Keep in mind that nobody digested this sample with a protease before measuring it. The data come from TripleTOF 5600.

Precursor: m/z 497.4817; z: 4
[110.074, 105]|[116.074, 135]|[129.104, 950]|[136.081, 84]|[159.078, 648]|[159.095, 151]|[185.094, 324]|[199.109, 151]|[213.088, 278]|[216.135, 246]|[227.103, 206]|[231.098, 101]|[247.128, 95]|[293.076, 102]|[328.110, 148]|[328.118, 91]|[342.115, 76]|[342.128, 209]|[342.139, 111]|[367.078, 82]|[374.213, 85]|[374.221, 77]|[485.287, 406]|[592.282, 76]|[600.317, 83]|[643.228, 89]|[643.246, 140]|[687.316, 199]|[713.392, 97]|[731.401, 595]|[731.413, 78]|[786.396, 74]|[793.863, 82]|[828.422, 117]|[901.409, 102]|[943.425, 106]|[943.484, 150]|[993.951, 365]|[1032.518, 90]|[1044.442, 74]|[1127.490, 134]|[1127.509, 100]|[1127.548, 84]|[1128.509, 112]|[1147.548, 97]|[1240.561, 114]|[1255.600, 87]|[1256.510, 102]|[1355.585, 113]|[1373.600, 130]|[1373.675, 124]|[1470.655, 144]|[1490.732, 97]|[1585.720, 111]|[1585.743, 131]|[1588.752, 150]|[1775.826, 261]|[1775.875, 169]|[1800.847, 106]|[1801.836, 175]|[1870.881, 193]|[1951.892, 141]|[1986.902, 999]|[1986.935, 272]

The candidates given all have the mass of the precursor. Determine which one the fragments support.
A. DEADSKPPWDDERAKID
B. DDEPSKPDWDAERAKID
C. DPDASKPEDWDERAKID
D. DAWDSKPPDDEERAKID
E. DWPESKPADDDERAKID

(C)

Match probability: 0.99
Fragment matches:
1986.90 precursor
731.40 y6
993.95 precursor^2
185.09 a2
213.09 b2
342.13 internal PED
687.32 y11^2
1588.75 y13
328.11 b3
828.42 y7-H2O
1256.51 b11
1147.55 y9
713.39 y6-H2O
247.13 y2
1032.52 y8
592.28 y15^3